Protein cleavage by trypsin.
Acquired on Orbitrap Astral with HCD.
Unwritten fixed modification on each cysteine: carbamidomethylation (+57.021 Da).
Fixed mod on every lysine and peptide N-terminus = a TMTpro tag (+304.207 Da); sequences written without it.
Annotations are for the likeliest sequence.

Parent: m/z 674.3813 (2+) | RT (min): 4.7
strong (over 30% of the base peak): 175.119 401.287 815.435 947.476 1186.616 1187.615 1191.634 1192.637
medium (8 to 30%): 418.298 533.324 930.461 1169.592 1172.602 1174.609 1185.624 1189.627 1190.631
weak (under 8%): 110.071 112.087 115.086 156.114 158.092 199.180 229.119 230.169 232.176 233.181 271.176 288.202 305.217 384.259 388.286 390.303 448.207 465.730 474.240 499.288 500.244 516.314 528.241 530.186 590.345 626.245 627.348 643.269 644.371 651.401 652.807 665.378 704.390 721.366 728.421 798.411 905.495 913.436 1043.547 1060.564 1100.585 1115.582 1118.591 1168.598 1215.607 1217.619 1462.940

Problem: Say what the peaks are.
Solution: 815.435 y7; 401.287 y3; 175.119 y1; 947.476 b6; 533.324 b2; 418.298 b1; 930.461 y8; 288.202 y2; 1060.564 b7; 590.345 b3; 271.176 y2-NH3; 516.314 y4; 704.390 b4; 644.371 y5; 158.092 y1-NH3; 390.303 a1; 913.436 y8-NH3; 665.378 precursor-H2O^2+; 112.087 immonium R-NH3; 384.259 y3-NH3; 499.288 y4-NH3; 627.348 y5-NH3; 465.730 y8^2+; 798.411 y7-NH3; 229.119 DL internal

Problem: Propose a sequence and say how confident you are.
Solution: LDGNQDLIR
Match probability: 99%

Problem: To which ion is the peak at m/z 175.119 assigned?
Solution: The ion at m/z 175.119 is y1, corresponding to the last residue (R), charge 1+.